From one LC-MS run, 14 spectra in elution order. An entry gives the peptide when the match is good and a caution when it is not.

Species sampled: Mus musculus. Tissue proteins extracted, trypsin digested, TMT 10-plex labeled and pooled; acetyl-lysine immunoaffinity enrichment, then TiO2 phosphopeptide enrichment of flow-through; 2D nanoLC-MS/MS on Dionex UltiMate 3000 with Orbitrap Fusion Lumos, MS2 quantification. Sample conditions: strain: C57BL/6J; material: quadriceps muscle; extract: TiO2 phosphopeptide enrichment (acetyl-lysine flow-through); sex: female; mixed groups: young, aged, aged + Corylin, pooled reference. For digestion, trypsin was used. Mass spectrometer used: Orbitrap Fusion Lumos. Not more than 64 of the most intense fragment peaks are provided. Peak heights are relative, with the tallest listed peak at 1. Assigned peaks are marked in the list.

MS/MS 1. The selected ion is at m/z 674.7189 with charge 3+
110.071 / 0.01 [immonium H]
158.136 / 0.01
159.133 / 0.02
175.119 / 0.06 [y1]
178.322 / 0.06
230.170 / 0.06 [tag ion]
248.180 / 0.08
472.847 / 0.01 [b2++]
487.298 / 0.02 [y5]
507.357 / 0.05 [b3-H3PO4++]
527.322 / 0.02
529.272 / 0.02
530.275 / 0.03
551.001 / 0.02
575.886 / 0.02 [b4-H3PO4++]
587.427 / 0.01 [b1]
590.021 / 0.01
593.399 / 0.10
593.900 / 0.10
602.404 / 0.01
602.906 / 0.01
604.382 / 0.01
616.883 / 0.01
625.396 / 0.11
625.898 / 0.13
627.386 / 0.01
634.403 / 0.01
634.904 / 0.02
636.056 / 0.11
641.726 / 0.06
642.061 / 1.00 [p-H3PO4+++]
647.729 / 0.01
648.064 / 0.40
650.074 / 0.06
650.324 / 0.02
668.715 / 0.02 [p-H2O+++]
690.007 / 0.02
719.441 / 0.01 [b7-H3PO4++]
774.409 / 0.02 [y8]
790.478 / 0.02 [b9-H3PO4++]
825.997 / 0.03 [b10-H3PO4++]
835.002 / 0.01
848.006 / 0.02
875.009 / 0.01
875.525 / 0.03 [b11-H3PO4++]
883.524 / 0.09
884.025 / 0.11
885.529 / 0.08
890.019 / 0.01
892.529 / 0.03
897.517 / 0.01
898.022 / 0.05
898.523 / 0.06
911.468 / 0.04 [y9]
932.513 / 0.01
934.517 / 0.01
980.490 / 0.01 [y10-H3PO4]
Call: (tmt)-K(tmt)K(tmt)S(ph)HTGEAAAVR - 0.95
Precursor mass error: -2.1 ppm
Share of listed intensity explained: 42%
From protein: Bcl-2-like protein 13 (Bcl2l13, P59017)
Neutral mass: 2021.135 Da
Order taken from the database: T5-E7, A8-V11

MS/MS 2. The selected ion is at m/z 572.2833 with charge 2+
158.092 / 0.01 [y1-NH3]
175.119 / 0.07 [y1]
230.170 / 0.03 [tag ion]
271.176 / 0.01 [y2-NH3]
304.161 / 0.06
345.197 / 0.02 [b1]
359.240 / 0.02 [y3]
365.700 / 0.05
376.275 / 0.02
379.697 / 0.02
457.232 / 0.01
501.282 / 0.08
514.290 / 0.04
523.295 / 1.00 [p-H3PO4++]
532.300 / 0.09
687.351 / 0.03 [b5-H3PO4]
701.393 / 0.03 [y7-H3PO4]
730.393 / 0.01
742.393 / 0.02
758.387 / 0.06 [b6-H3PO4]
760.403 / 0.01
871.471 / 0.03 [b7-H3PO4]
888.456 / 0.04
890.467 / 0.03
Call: (tmt)-DT(ph)TGTALR - 0.40 or (tmt)-DTT(ph)GTALR - 0.25 or (tmt)-DTTGT(ph)ALR - 0.15
Neutral mass: 1142.552 Da

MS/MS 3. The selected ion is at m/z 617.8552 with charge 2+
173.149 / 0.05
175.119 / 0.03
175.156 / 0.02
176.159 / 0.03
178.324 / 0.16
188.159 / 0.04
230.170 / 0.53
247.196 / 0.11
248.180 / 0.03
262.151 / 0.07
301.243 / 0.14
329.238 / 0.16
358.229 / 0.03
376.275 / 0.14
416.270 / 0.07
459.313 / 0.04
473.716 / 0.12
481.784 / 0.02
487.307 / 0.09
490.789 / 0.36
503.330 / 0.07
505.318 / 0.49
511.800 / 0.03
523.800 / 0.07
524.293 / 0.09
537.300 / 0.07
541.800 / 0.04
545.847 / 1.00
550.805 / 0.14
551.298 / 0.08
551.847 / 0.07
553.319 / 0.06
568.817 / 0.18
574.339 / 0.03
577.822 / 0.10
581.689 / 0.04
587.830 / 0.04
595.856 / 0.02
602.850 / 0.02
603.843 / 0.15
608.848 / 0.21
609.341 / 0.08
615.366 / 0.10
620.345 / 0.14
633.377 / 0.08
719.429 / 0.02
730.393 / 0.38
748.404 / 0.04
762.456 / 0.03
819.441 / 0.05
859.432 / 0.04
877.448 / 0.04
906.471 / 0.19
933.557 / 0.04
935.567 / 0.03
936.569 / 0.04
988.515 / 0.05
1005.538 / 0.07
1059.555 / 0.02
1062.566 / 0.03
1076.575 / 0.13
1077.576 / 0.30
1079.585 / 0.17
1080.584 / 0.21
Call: unidentified
Neutral mass: 1233.696 Da

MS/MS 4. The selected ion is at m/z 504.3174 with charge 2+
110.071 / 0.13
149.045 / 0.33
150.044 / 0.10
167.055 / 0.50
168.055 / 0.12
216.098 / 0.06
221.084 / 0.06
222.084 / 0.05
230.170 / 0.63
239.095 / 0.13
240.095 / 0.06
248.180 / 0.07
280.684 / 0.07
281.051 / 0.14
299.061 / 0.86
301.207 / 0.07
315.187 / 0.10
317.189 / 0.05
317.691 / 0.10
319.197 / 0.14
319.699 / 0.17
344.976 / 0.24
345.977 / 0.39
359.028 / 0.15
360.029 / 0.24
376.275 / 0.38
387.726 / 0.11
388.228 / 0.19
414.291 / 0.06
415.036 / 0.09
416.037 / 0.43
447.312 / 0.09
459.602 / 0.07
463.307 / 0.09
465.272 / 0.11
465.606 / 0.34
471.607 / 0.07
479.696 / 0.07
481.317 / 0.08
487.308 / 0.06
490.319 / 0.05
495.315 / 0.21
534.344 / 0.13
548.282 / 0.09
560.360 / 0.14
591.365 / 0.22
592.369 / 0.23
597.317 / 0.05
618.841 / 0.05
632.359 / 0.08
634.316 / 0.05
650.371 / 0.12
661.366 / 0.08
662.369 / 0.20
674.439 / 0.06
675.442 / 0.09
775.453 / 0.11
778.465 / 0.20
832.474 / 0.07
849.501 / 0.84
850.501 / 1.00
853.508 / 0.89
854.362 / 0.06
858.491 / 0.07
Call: none found
Neutral mass: 1006.620 Da

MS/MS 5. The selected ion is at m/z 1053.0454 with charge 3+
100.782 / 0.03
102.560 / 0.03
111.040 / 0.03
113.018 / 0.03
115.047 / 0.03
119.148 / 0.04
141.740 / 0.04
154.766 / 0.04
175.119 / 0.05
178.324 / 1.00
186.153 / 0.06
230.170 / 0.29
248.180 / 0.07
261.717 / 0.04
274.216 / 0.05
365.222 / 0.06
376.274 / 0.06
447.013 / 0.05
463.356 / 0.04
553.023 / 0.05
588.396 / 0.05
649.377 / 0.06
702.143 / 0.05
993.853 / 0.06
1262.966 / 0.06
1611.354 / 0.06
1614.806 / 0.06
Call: unassigned
Neutral mass: 3156.114 Da

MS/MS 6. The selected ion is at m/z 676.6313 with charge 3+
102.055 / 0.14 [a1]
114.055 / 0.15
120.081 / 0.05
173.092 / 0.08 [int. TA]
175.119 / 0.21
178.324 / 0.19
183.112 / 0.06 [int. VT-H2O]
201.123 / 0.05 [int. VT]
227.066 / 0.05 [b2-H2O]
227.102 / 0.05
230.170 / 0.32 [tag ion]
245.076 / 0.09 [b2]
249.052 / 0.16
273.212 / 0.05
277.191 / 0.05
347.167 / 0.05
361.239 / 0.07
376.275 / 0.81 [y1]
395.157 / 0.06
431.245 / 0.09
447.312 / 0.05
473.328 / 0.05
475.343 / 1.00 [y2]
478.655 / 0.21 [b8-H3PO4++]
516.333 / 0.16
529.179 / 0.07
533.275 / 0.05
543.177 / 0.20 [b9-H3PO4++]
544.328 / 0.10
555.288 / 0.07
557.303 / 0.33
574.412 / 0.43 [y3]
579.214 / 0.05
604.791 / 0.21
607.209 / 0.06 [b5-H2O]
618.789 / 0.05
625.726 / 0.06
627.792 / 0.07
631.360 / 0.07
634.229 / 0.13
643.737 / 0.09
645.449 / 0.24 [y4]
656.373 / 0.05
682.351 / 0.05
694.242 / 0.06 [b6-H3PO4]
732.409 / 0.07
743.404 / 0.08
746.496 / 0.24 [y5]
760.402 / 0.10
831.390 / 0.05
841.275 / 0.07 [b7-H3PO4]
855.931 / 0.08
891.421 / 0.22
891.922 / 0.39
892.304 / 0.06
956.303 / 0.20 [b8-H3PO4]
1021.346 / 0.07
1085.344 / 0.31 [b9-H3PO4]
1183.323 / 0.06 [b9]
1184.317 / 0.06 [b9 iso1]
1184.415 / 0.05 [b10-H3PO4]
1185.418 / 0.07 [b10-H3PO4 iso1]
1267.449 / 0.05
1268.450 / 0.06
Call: (ac)-SDQDHS(ph)M(ox)DEVTAVVK(tmt) - 0.50 or (ac)-S(ph)DQDHSM(ox)DEVTAVVK(tmt) - 0.45
From protein: Transcription factor Sp1 (Sp1, O89090)
Neutral mass: 2026.872 Da

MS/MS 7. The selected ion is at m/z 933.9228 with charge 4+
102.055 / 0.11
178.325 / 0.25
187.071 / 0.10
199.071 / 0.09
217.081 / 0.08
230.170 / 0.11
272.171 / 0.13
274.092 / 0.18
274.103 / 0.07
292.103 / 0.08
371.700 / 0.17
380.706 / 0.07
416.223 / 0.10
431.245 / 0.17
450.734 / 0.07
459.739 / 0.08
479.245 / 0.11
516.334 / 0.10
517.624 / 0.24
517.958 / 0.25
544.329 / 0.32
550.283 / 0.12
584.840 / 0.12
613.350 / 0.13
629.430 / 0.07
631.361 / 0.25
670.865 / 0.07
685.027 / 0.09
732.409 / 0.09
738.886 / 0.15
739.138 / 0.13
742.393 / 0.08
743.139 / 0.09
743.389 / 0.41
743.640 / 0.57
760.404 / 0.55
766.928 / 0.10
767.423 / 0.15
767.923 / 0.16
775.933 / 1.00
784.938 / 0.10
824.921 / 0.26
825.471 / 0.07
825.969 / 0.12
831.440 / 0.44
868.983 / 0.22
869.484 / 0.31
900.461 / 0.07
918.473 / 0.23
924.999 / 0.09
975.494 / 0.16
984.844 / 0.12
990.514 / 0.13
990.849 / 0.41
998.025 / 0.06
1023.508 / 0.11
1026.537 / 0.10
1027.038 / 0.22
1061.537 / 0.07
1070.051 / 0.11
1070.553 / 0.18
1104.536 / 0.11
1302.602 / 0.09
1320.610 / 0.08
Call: no peptide assigned
Neutral mass: 3731.662 Da

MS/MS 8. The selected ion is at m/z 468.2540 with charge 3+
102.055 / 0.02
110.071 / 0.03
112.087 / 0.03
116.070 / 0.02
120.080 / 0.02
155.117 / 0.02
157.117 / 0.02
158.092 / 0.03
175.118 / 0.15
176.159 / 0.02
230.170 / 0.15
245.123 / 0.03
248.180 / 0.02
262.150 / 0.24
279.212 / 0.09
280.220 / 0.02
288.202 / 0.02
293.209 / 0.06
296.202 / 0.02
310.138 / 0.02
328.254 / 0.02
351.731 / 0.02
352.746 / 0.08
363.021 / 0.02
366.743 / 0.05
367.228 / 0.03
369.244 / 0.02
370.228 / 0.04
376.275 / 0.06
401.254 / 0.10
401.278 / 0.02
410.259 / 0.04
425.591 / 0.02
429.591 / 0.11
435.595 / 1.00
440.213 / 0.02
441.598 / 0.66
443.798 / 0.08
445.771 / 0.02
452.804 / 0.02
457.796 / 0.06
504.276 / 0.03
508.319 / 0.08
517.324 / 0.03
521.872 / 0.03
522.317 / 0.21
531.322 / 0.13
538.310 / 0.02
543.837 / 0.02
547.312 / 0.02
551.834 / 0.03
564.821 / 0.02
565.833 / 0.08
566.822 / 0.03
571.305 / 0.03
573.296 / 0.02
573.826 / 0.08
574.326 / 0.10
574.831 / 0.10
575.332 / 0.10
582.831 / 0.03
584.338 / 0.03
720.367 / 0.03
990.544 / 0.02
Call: unassigned
Neutral mass: 1401.740 Da

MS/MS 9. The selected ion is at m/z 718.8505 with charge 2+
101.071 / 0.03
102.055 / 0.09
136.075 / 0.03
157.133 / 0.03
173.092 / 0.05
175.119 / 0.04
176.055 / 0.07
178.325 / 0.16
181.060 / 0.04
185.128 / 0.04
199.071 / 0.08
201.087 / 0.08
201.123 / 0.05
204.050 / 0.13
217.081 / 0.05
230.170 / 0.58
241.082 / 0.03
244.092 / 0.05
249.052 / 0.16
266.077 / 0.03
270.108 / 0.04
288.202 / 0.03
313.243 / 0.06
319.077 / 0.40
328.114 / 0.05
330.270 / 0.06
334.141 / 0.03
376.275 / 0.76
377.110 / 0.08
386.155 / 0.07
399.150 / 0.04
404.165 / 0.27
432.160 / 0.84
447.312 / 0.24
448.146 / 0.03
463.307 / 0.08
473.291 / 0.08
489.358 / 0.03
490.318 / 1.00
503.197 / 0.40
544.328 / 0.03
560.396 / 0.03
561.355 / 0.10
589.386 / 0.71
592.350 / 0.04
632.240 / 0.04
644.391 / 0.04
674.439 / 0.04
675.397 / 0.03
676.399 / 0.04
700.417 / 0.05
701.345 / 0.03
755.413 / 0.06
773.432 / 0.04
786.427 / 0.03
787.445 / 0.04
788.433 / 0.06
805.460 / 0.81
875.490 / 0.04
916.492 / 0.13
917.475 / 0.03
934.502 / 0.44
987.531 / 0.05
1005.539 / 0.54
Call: not identified
Neutral mass: 1435.686 Da

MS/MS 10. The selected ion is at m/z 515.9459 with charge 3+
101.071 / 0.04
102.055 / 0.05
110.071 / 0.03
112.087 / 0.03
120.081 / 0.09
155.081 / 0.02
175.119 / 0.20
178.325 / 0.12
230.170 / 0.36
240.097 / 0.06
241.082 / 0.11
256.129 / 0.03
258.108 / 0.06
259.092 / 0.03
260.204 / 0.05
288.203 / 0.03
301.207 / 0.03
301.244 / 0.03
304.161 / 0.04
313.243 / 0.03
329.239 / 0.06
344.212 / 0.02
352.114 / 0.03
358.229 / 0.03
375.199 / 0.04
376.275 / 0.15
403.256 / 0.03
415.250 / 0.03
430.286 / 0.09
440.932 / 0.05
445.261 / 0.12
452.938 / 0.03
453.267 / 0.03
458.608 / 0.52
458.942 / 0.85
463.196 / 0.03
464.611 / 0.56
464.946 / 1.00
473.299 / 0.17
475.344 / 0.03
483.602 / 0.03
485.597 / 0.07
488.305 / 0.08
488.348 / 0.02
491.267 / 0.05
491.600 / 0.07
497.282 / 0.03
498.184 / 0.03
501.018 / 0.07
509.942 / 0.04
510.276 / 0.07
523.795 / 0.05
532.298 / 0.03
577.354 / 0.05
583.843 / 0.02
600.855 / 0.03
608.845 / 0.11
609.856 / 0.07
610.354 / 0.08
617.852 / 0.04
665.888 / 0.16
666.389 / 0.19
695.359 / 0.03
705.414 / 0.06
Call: none found
Neutral mass: 1544.816 Da

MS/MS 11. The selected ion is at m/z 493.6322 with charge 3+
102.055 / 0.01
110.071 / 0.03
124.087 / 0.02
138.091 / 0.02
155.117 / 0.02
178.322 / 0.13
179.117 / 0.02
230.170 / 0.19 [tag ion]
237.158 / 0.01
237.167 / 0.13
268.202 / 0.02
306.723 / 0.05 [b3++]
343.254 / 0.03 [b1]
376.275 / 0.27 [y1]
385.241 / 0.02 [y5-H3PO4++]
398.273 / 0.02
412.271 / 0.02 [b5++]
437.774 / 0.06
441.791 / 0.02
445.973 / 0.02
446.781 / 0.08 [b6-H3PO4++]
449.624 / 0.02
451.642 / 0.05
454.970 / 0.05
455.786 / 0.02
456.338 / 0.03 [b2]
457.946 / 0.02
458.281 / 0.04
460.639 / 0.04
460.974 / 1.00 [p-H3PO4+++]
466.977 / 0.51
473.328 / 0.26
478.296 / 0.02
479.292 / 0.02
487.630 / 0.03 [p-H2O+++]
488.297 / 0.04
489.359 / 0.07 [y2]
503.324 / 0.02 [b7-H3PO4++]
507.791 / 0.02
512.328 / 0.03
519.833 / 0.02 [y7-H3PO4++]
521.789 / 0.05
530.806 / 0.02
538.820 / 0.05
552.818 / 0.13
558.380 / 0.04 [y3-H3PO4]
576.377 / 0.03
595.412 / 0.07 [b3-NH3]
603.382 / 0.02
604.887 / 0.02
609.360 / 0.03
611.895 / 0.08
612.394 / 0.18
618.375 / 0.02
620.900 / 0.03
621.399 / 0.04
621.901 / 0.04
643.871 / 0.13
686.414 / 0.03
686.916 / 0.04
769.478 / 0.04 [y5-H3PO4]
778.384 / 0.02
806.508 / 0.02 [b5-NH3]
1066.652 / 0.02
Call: (tmt)-LLRPNS(ph)LK(tmt) - 0.90
Precursor mass error: -2.7 ppm
Share of listed intensity explained: 43%
From protein: MAP kinase-activating death domain protein (Madd, Q80U28)
Neutral mass: 1477.875 Da
Order taken from the database: P4-N5

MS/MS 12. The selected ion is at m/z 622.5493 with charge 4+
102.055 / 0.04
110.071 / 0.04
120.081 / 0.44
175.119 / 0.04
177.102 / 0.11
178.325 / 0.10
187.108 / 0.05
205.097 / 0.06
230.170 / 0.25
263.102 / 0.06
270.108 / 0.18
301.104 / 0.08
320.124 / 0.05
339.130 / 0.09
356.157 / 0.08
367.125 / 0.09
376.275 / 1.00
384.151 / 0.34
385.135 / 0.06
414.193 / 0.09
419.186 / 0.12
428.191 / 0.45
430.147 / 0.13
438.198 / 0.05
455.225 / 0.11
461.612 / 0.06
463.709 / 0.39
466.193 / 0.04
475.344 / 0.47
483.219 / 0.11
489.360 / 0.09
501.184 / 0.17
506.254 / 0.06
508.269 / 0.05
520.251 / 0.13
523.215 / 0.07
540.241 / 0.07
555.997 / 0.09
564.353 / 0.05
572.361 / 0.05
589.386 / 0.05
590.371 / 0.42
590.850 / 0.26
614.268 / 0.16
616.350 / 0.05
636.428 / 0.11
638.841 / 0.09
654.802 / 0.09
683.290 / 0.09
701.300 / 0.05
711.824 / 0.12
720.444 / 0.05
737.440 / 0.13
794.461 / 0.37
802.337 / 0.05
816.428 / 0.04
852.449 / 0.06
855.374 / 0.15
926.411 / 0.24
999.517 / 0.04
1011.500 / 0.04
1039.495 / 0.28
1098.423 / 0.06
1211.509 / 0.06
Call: unknown
Neutral mass: 2486.168 Da

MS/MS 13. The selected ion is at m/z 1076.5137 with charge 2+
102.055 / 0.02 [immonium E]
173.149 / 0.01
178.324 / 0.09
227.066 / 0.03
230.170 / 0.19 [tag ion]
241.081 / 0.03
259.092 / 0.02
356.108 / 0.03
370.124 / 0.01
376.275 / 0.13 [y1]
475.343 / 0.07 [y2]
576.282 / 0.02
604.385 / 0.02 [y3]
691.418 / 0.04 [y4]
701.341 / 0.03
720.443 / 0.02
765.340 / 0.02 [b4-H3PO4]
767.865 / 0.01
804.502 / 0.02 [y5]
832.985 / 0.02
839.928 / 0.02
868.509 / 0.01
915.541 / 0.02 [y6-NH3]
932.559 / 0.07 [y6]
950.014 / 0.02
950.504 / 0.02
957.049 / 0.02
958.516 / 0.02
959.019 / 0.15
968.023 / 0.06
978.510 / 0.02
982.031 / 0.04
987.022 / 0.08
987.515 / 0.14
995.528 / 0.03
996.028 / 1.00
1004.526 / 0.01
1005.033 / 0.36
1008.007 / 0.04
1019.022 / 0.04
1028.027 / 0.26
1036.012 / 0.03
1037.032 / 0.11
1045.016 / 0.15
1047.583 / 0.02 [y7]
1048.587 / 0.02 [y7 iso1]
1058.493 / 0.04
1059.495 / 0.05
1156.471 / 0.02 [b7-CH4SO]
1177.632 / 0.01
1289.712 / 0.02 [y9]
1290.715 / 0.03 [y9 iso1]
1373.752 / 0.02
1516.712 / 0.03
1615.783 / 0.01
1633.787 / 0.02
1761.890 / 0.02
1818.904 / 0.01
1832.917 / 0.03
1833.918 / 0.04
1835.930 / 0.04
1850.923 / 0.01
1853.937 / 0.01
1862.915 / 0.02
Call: (tmt)-M(ox)C(mmts)RT(ph)LEDQLSEVK(tmt) - 0.90
Precursor mass error: -2.4 ppm
Share of listed intensity explained: 17%
From protein: Myosin-4 (Myh4, Q5SX39)
Neutral mass: 2151.013 Da
Order taken from the database: M1-T4, L5-E6

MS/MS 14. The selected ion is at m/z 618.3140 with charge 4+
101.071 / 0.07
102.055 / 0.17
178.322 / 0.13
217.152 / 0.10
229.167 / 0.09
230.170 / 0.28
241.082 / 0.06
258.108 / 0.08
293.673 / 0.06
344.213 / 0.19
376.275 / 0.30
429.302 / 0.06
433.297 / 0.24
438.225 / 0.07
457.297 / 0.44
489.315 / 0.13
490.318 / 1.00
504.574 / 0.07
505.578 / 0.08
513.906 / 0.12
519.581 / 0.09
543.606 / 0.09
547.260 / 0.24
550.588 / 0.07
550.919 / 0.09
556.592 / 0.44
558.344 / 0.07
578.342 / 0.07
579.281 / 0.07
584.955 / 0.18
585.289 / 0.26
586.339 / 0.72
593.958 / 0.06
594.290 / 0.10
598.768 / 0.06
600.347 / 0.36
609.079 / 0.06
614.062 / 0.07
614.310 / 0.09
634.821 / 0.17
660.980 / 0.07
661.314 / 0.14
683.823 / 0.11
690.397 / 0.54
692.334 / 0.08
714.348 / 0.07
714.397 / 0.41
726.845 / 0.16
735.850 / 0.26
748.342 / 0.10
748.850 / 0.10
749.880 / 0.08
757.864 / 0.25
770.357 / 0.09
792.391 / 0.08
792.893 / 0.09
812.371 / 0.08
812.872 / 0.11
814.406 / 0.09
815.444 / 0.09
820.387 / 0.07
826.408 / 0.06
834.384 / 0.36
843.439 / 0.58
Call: no peptide assigned
Neutral mass: 2469.227 Da